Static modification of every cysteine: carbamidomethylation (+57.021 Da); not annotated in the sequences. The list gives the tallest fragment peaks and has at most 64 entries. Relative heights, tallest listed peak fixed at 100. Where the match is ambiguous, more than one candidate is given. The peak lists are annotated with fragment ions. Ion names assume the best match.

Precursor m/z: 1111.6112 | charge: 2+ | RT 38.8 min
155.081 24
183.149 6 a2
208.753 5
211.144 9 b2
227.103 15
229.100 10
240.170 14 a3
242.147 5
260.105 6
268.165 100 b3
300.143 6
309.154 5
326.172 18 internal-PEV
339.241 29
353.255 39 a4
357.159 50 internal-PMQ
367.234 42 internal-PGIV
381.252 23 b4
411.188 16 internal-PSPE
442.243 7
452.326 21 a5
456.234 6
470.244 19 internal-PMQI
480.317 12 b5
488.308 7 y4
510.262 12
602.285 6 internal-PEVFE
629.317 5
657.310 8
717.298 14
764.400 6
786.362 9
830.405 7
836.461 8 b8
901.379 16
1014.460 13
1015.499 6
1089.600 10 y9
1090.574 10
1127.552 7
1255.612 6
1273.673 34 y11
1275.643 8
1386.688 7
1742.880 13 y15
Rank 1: IPGIVPMQIPSPEVFEDLIK
Reliability: strong
Mods: none; Formula: C104H168N22O29S; Precursor mass error: +0.5 ppm; Cleavages seen: 8 of 19; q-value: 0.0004; Taxon: Mus musculus; Precursor neutral mass: 2221.208 Da; Order not shown by the fragments: I1-P2, P6-Q8, P10-S11, P12-E16, D17-K20

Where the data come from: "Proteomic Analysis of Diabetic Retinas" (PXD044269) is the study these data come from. The material is from Mus musculus. Digested with trypsin. Data were collected with HCD fragmentation on LTQ Orbitrap Velos.